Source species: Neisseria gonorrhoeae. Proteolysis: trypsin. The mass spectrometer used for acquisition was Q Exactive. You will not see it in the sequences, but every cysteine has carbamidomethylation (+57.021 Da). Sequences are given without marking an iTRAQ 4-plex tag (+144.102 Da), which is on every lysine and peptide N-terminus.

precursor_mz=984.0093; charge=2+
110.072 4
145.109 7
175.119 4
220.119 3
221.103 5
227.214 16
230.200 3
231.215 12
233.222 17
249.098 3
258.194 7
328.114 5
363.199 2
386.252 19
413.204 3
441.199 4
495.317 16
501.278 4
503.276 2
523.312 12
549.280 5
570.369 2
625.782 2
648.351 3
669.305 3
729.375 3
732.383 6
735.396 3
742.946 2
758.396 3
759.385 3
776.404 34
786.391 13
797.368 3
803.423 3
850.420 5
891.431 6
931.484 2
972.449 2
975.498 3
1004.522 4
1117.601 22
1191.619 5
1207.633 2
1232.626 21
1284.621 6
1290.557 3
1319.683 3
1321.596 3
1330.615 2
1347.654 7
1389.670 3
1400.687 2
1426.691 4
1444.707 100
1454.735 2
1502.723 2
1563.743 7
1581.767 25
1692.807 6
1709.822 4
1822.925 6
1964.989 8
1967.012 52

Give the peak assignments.
110.072 is imm H, 145.109 is cleaved tag, 175.119 is y1, 230.200 is a1, 258.194 is b1, 328.114 is int. PDD, 363.199 is y3, 386.252 is b2, 441.199 is int. PDDL, 495.317 is a3, 523.312 is b3, 549.280 is y4, 648.351 is y5, 669.305 is int. PDDLLD, 735.396 is b5, 758.396 is y6-18, 759.385 is y6-17, 776.404 is y6, 850.420 is b6, 891.431 is y7, 975.498 is parent-17(2+), 1004.522 is y8, 1117.601 is y9, 1191.619 is b9, 1232.626 is y10, 1319.683 is b10, 1330.615 is y11-17, 1347.654 is y11, 1426.691 is y12-18, 1444.707 is y12, 1563.743 is y13-18, 1581.767 is y13, 1692.807 is y14-17, 1709.822 is y14, 1967.012 is parent

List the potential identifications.
- IQHPDDLLDQVWTSR (secure)

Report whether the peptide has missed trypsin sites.
No missed cleavages.